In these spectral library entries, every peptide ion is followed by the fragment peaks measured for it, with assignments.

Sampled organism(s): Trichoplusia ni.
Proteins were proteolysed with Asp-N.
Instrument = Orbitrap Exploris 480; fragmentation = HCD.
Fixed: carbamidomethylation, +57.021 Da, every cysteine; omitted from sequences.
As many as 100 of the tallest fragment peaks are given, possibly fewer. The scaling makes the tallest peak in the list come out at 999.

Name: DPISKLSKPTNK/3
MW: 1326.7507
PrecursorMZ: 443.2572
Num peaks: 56
129.102 690 y1-H2O
130.086 97 y1-NH3
133.061 77
136.076 232
147.113 110 y1
155.082 108
156.076 88
172.877 65
181.061 210
182.082 72
183.150 135
185.093 171 a2
185.129 129
199.071 101
201.124 83
213.087 124 b2
216.135 124
217.082 865
230.133 158 y4^2
245.077 999
254.511 70
261.156 91 y2
283.177 82
298.104 104
301.188 446
311.607 65
316.115 601
339.166 78
358.182 69
358.209 873
362.204 65 y3
399.242 88
404.916 217 y11^3
405.251 262 y11^3 isotope
436.276 75
441.249 80 y4-H2O
457.277 557
459.255 289 y4
501.802 184 y9^2
544.351 79
558.345 141 y10^2
564.846 96
570.362 392
573.262 121
573.758 209
606.781 88
606.876 96 y11^2
615.370 119
620.362 61
638.103 62
641.399 645
669.376 95
674.384 150 y6
746.498 64
787.469 124 y7
915.991 70
How sure: 99%

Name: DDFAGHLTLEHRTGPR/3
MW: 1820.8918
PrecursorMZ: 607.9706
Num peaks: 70
120.081 999 Imm-F
128.126 27
148.296 33
164.982 28
166.106 24
167.093 48 GH-CO internal
169.880 26
175.119 53 y1
185.056 103
187.551 24
190.394 33
191.118 38
195.088 123 GH internal
201.915 25
203.066 140 a2
213.922 28
223.156 44 HL-CO internal
231.061 219 b2
235.108 60
245.195 27
251.151 42 HL internal
252.486 25
266.126 53 AGH internal
308.172 26 GHL internal
350.136 37 a3
362.204 433 y6^2
378.129 163 b3
379.212 32 AGHL internal
385.197 33
426.725 36 y7^2
430.242 50 y4
439.576 127
458.585 154
482.264 147 y13^3
506.192 31 b5
514.407 29
531.287 183 y14^3
531.621 270 y14^3 isotope
533.073 31
533.792 369 y9^2
569.629 101 y15^3
581.821 37 y10-NH3^2
590.333 448 y10^2
593.662 33
601.967 40 parent-H2O^3
615.254 77 a6
643.247 63 b6
650.352 76 y11-NH3^2
658.863 226 y11^2
659.364 339 y11^2 isotope
665.360 52
678.369 54 y12-H2O^2
679.361 88
687.374 903 y12^2
713.889 54 y13-H2O^2
714.383 72 y13-NH3^2
722.893 728 y13^2
787.916 41 y14-NH3^2
796.428 124 y14^2
796.928 219 y14^2 isotope
819.967 32
835.422 33 y7-NH3
854.446 42
857.382 37 b8
1029.128 32
1049.553 52 y9-NH3
1099.508 29 b10
1162.636 32 y10-NH3
1715.492 31
1836.340 36
How sure: 99%